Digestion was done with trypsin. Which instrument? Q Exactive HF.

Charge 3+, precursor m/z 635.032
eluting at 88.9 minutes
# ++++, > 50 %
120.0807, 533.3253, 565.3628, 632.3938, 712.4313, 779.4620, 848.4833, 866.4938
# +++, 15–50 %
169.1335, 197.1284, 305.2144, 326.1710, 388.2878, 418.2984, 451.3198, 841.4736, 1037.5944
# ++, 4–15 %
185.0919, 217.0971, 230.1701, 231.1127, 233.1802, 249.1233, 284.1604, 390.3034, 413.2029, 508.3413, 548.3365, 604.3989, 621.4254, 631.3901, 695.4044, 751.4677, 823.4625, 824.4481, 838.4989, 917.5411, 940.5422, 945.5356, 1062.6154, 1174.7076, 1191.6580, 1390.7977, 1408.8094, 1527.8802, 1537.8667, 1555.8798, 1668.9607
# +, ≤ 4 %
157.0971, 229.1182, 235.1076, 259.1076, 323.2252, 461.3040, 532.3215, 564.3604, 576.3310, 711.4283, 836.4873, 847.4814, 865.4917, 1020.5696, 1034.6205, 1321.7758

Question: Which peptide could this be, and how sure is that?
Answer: [TMTpro]-IDVFSPVEFNK[TMTpro]
Confidence: very strong

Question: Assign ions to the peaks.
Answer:
848.4833  b5-H2O
866.4938  b5
632.3938  b3
120.0807  Imm-F
779.4620  b4
565.3628  y2
712.4313  y3
533.3253  b2
841.4736  y4
451.3198  y1
169.1335  int PV-CO
326.1710  int PVE
197.1284  int PV
305.2144  cleaved tag
418.2984  b1
1037.5944  y6
838.4989  a5
751.4677  a4
217.0971  int FS-H2O
823.4625  y4-H2O
548.3365  y2-NH3
940.5422  y5
1062.6154  b7
1191.6580  b8
824.4481  y4-NH3
604.3989  a3
695.4044  y3-NH3
945.5356  b6-H2O
390.3034  a1
284.1604  int SPV
413.2029  int SPVE
185.0919  int SP
157.0971  int SP-CO
229.1182  int VE
235.1076  int FS
1034.6205  a7
1020.5696  y6-NH3